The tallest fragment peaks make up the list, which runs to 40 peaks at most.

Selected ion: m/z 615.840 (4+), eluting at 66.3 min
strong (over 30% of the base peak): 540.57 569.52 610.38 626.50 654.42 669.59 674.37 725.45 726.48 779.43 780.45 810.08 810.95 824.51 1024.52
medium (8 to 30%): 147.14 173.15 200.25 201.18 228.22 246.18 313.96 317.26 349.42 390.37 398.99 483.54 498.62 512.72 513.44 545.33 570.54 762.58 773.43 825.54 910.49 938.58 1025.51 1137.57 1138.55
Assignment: VGDRILAVNGQSIINMPHADIVK
P(correct): 99%
PTMs: none; Theoretical neutral mass: 2459.3319 Da; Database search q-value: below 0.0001; Observed mass: 2459.331 Da
Fragment assignments:
147.14,y1+
228.22,y2-H2O+
246.18,y2+
390.37,y7++
498.62,b10++
512.72,y9++
545.33,y5+
569.52,y10++
654.42,b6+
669.59,y12++
725.45,b7+
726.48,b7+ isotope
779.43,y7+
780.45,y7+ isotope
810.08,y15-H2O++
824.51,b8+
825.54,b8+ isotope
910.49,y8+
938.58,b9+
1024.52,y9+
1025.51,y9+ isotope
1137.57,y10+
1138.55,y10+ isotope

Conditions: The sample was taken from Mus musculus. Brain subcellular fractionation gave CHAPS-solubilised synaptic membranes; co-IP used anti-CTNND2 or IgG cross-linked to protein G magnetic beads; on-bead trypsin/LysC digestion; C18 StageTip desalting; LC-MS/MS on an Orbitrap Fusion. Experimental condition: strain: Swiss; material: brain synaptic membrane fraction; time: postnatal day 15. Proteins were subjected to digestion with trypsin. Spectra were acquired by HCD fragmentation; the instrument was Orbitrap Fusion. Fragment masses are of low resolution, good to about 0.5 m/z.